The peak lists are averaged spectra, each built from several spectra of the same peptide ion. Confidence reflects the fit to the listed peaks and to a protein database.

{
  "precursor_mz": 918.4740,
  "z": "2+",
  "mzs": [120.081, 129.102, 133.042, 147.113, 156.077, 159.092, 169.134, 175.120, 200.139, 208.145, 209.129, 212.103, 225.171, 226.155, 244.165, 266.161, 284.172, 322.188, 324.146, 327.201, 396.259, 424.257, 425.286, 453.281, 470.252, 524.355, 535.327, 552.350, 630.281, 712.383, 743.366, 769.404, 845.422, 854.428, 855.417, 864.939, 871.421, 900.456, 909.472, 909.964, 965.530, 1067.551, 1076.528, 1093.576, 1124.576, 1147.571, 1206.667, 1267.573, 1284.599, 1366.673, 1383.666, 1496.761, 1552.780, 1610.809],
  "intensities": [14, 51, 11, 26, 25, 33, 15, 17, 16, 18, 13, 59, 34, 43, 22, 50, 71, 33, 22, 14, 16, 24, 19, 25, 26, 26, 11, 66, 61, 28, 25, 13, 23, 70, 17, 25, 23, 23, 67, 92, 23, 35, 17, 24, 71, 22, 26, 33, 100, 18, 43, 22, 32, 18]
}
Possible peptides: {"KPNLVC[Carbamidomethyl]GPVQIC[Carbamidomethyl]WHK": 0.99}
Monoisotopic mass: 1834.9335 Da; Backbone bonds with an ion: 13 of 14; Residues whose order the peaks leave open: P8-V9
Fragment ions: 147.11 is y1, 284.17 is y2, 470.25 is y3, 630.28 is y4, 743.37 is y5, 871.42 is y6, 1067.55 is y8, 1124.58 is y9, 1284.60 is y10, 1383.67 is y11, 1496.76 is y12, 1610.81 is y13, 854.43 is y14^2+, 226.16 is b2, 453.28 is b4, 552.35 is b5, 712.38 is b6, 769.40 is b7, 965.53 is b9, 1093.58 is b10, 1206.67 is b11, 1552.78 is b13, 845.42 is b14^2+, 129.10 is y1-H2O, 266.16 is y2-H2O, 1267.57 is y10-NH3, 208.15 is b2-H2O, 209.13 is b2-NH3, 322.19 is b3-H2O, 535.33 is b5-NH3, 425.29 is a4, 524.36 is a5, 909.47 is parent-H2O^2+, 909.96 is parent-NH3^2+, 212.10 is PN internal, 324.15 is WH internal, 327.20 is NLV internal, 424.26 is PNLV internal, 133.04 is imm. C(cam), 159.09 is imm. W

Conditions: Source organism: Escherichia coli. Ions fragmented via HCD.